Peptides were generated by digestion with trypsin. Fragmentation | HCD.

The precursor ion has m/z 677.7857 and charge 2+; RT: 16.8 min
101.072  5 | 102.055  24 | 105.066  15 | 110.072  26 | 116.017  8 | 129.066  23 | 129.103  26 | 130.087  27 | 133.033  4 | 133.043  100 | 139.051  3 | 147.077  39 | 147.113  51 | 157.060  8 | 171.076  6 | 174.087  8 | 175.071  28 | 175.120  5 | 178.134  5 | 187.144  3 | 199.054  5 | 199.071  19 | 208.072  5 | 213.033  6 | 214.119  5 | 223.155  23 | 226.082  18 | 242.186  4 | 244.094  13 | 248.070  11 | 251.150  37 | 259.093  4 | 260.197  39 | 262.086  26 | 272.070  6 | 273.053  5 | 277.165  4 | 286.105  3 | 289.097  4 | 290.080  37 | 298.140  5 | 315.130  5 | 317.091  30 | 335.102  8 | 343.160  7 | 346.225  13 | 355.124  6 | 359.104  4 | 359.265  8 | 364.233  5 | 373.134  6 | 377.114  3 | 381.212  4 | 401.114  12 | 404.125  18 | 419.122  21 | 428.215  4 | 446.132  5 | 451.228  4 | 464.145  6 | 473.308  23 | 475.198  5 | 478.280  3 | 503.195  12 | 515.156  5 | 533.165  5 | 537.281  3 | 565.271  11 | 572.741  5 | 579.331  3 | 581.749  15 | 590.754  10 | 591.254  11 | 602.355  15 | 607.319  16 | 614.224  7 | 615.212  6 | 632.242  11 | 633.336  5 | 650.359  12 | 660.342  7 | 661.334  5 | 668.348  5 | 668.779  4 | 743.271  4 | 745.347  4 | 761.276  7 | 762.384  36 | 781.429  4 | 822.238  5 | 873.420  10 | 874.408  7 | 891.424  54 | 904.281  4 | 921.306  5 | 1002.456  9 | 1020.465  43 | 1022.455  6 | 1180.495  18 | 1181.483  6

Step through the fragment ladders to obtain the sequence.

The precursor m/z of 677.7857 at charge 2+ translates to a neutral mass of 1353.557 Da.

y-ion series, C-terminus onward, starting at 19.018 (water plus a proton):
y1 147.113: +128.095 = K
y2 260.197: +113.084 = L/I
y3 359.265: +99.068 = V
y4 473.308: +114.043 = N
y5 602.355: +129.047 = E
y6 762.384: +160.029 = C(+57.02)
y7 891.424: +129.040 = E
y8 1020.465: +129.041 = E
y9 1180.495: +160.030 = C(+57.02)
Spacing between the final y ion and MH+: 174.07 = a mass that would fit S + S

b series from the N-terminal end, starting value H+ (1.007):
b2 175.071: +174.064 = a mass that would fit S + S
b3 335.102: +160.031 = C(+57.02)
b4 464.145: +129.043 = E

Combined: [174.064 Da]C[Carbamidomethyl]EEC[Carbamidomethyl]ENVLK. These steps give only the mass of each gap. L stands for leucine or isoleucine, which have the same mass.

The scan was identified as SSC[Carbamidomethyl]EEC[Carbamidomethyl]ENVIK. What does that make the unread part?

SS weighs 174.064, for the gap of 174.064.
The peptide's calculated mass is 1353.554 Da.

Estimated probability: 99%
Annotation: y1 = 147.113, y2 = 260.197, y3 = 359.265, y4 = 473.308, y5 = 602.355, y6 = 762.384, y7 = 891.424, y8 = 1020.465, y9 = 1180.495, y9++ = 590.754, b2 = 175.071, b3 = 335.102, b4 = 464.145, y1-H2O = 129.103, y1-NH3 = 130.087, y2-H2O = 242.186, y7-H2O = 873.420, y8-H2O = 1002.456, y9-H2O++ = 581.749, b2-H2O = 157.060, b3-H2O = 317.091, b4-H2O = 446.132, a2 = 147.077, precursor-H2O++ = 668.779, int(ENV) = 343.160, int(SC[Carbamidomethyl]E-H2O) = 359.104, int(SC[Carbamidomethyl]E) = 377.114, int(C[Carbamidomethyl]EE-H2O) = 401.114, int(C[Carbamidomethyl]EN) = 404.125, int(C[Carbamidomethyl]EE) = 419.122, int(C[Carbamidomethyl]ENV) = 503.195, int(EC[Carbamidomethyl]EN) = 533.165, immonium E = 102.055, immonium C(cam) = 133.043, y9++ iso1 = 591.254